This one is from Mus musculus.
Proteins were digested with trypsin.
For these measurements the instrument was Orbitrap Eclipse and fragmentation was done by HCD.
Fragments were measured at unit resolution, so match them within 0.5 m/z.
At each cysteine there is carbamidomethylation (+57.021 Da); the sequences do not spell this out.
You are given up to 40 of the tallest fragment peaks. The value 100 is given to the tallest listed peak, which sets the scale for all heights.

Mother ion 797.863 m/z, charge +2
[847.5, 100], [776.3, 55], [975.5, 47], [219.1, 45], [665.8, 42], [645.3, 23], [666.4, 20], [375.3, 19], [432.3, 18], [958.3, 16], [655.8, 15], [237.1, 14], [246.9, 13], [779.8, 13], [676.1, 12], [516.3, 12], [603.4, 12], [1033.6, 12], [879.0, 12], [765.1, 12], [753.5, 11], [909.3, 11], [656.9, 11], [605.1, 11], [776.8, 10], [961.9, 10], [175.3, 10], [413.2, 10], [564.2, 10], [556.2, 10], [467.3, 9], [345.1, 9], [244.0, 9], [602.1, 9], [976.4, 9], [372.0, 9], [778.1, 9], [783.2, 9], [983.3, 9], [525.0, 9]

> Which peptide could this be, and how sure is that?
DMQGSTQAMEEIVR
ID confidence: 99%

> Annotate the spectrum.
* 175.3 = y1
* 219.1 = a2
* 246.9 = b2
* 375.3 = b3
* 432.3 = b4
* 516.3 = y4
* 602.1 = b6-H2O or y11-H2O++
* 603.4 = b6-NH3
* 645.3 = y5
* 665.8 = y12-H2O++
* 776.3 = y6
* 847.5 = y7
* 975.5 = y8
* 976.4 = y8 isotope

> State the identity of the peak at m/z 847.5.
m/z 847.5 = y7; the last 7 residues (AMEEIVR), charge 1+.

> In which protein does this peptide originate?
Dystonin (Dst, Q91ZU6), residues 3618 to 3631.